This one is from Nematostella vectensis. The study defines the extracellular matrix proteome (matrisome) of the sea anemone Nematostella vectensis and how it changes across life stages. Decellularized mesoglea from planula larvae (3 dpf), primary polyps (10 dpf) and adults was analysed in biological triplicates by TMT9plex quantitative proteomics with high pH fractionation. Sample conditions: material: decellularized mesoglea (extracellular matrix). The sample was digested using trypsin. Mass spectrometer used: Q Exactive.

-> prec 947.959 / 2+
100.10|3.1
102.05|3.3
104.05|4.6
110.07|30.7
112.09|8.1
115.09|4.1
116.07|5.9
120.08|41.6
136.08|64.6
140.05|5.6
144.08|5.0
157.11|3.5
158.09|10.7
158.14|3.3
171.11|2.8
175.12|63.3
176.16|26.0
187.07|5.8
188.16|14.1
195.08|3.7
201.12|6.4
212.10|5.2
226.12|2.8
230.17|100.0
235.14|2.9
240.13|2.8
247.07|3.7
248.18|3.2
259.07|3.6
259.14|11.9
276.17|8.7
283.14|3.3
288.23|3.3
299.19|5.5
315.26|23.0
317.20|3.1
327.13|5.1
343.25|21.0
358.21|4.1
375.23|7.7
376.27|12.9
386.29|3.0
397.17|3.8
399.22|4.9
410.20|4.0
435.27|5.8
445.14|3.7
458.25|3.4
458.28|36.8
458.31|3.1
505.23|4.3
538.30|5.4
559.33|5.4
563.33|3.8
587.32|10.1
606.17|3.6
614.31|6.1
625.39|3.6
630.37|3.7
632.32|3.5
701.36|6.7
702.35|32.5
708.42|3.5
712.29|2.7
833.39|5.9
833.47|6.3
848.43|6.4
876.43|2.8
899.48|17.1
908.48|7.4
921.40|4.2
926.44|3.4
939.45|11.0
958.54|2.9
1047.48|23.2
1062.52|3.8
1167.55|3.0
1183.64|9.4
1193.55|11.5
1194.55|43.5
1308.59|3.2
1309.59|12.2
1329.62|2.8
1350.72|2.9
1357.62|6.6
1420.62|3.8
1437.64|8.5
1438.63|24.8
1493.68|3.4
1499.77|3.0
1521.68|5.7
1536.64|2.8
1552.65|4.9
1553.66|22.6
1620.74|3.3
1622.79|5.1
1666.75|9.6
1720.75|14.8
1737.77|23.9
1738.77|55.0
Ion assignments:
ion	m/z
whole tag	230.17
imm(Y)	136.08
y(1)	175.12
b(8)	1194.55
imm(F)	120.08
b(2)	458.28
b(4)	702.35
b(7)	1047.48
a(1)	315.26
b(1)	343.25
y(2)-NH3	259.14
y(9)	1193.55
y(1)-NH3	158.09
b(3)	587.32
y(2)	276.17
y(11)	1437.64
imm(R-NH3)	112.09
y(3)	375.23
y(5)	701.36
b(9)	1357.62
int. VT	201.12
y(6)	848.43
b(5)	833.39
a(3)	559.33
y(4)	538.30
int. YY	327.13
y(12)	1552.65
imm(M)	104.05
y(3)-NH3	358.21
int. VFY	410.20
y(8)	1062.52
int. DM	247.07
y(1)-H2O	157.11
imm(E)	102.05
y(10)	1308.59
a(9)	1329.62
What it could be:
* (tmt)-IDEDMDVFYYVTR (99%)
Modified residues: a TMT 6/10/11-plex tag on the N-terminus
Calculated mass: 1893.9022 Da
Share of listed intensity explained: 56%
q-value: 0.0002
Neutral mass: 1893.903 Da
Residues the ladder does not order: D6-V7